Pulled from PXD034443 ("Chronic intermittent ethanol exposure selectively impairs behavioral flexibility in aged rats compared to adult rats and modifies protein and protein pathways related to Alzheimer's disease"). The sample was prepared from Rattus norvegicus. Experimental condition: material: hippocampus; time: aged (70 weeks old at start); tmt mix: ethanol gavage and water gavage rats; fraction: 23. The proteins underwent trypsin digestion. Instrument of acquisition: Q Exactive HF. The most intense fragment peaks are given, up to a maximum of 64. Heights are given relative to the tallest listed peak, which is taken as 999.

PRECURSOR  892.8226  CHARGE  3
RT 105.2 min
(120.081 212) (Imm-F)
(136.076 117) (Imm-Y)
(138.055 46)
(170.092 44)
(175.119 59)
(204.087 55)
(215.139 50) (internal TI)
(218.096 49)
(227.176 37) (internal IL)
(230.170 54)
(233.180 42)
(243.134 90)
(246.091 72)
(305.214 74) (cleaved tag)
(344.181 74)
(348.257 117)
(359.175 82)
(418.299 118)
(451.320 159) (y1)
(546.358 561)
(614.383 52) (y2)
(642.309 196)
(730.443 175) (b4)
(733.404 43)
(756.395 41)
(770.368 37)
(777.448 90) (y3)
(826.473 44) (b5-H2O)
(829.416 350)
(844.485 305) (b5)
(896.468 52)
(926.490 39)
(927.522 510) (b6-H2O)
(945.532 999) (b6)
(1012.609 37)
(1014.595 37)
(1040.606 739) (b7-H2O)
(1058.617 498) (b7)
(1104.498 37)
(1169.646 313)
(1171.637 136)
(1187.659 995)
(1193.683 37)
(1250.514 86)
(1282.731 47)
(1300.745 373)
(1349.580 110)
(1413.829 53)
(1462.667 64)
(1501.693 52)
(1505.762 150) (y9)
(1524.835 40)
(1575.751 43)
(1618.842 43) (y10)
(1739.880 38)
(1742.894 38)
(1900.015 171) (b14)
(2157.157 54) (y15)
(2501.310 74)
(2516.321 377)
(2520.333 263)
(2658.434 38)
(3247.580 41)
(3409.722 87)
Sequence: (tmtpro)-TNPLNTILPFSFIDYYK(tmtpro), carrying a sodium ion in place of a proton (+21.982 Da) at an undetermined site, low, 50% or (tmtpro)-TNPLNITLPFSFIDYYK(tmtpro), carrying a sodium ion in place of a proton (+21.982 Da) at an undetermined site, very low, 20%
Two adjacent residues could be the other way round.
Measured neutral mass: 2675.446 Da